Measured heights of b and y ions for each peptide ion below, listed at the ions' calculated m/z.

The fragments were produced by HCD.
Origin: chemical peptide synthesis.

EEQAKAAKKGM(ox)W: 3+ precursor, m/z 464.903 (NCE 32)
peak 205.097 / 422 y1; peak 259.092 / 127 b2; peak 333.176 / 70 y5++; peak 352.133 / 84 y2; peak 368.694 / 98 y6++; peak 387.151 / 42 b3; peak 404.213 / 295 y7++; peak 409.154 / 42 y3; peak 458.188 / 28 b4; peak 468.260 / 436 y8++;
peak 503.779 / 999 y9++; peak 521.288 / 84 b10++; peak 537.249 / 310 y4; peak 567.808 / 563 y10++; peak 594.806 / 703 b11++; peak 632.329 / 324 y11++; peak 657.320 / 42 b6; peak 665.344 / 366 y5; peak 736.381 / 366 y6; peak 807.418 / 577 y7;
peak 935.513 / 113 y8; peak 1006.550 / 56 y9

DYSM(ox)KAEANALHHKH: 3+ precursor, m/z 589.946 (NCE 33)
peak 156.077 / 999 y1; peak 279.098 / 150 b2; peak 279.648 / 100 y4++; peak 284.172 / 90 y2; peak 336.190 / 40 y5++; peak 366.130 / 70 b3; peak 371.709 / 40 y6++; peak 421.231 / 170 y3; peak 428.730 / 20 y7++; peak 464.249 / 60 y8++;
peak 513.165 / 20 b4; peak 513.714 / 30 b9++; peak 528.770 / 40 y9++; peak 549.232 / 50 b10++; peak 558.290 / 220 y4; peak 564.289 / 120 y10++; peak 628.336 / 130 y11++; peak 671.374 / 80 y5; peak 674.304 / 20 b12++; peak 701.854 / 50 y12++;
peak 712.297 / 30 b6; peak 742.411 / 40 y6; peak 742.833 / 20 b13++; peak 745.370 / 160 y13++; peak 806.880 / 140 b14++; peak 841.340 / 40 b7; peak 856.454 / 20 y7; peak 912.377 / 30 b8; peak 927.491 / 30 y8; peak 1056.533 / 20 y9;
peak 1097.457 / 30 b10; peak 1127.570 / 20 y10; peak 1347.600 / 10 b12

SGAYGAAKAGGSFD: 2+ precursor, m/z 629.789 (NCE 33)
peak 134.045 / 80 y1; peak 145.061 / 450 b2; peak 216.098 / 779 b3; peak 281.113 / 250 y2; peak 368.145 / 10 y3; peak 379.161 / 60 b4; peak 425.167 / 10 y4; peak 436.183 / 50 b5; peak 482.188 / 20 y5; peak 507.220 / 70 b6;
peak 522.243 / 30 y11++; peak 553.225 / 110 y6; peak 578.257 / 60 b7; peak 681.320 / 260 y7; peak 752.357 / 430 y8; peak 777.389 / 50 b9; peak 823.394 / 290 y9; peak 834.410 / 50 b10; peak 880.416 / 999 y10; peak 891.432 / 30 b11;
peak 978.464 / 100 b12; peak 1043.479 / 220 y11; peak 1114.516 / 20 y12

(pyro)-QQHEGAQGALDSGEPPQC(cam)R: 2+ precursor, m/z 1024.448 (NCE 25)
peak 175.119 / 30 y1; peak 335.150 / 50 y2; peak 377.157 / 100 b3; peak 463.208 / 20 y3; peak 506.199 / 170 b4; peak 560.261 / 70 y4; peak 563.221 / 60 b5; peak 634.258 / 130 b6; peak 657.314 / 999 y5; peak 762.317 / 230 b7;
peak 786.356 / 50 y6; peak 819.338 / 70 b8; peak 836.373 / 20 y16++; peak 843.378 / 80 y7; peak 890.375 / 130 b9; peak 904.903 / 150 y17++; peak 930.410 / 280 y8; peak 1003.459 / 130 b10; peak 1045.437 / 130 y9; peak 1118.486 / 200 b11;
peak 1158.521 / 110 y10; peak 1205.518 / 40 b12; peak 1229.558 / 40 y11; peak 1262.540 / 40 b13; peak 1286.579 / 180 y12; peak 1391.582 / 539 b14; peak 1414.638 / 90 y13; peak 1542.697 / 110 y15; peak 1671.739 / 40 y16

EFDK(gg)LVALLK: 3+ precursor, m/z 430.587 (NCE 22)
peak 147.113 / 50 y1; peak 222.663 / 40 y4++; peak 260.197 / 120 y2; peak 272.197 / 110 y5++; peak 277.118 / 20 b2; peak 328.739 / 30 y6++; peak 373.281 / 150 y3; peak 374.187 / 20 b5++; peak 423.721 / 10 b6++; peak 444.318 / 999 y4;
peak 449.808 / 30 y7++; peak 507.321 / 60 y8++; peak 543.386 / 559 y5; peak 580.856 / 20 y9++; peak 656.471 / 80 y6; peak 747.367 / 80 b5

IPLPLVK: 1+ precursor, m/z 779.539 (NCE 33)
peak 147.113 / 40 y1; peak 211.144 / 430 b2; peak 246.181 / 210 y2; peak 324.228 / 130 b3; peak 359.265 / 20 y3; peak 421.281 / 170 b4; peak 456.318 / 999 y4; peak 534.365 / 100 b5; peak 569.402 / 80 y5; peak 633.433 / 120 b6;
peak 666.455 / 210 y6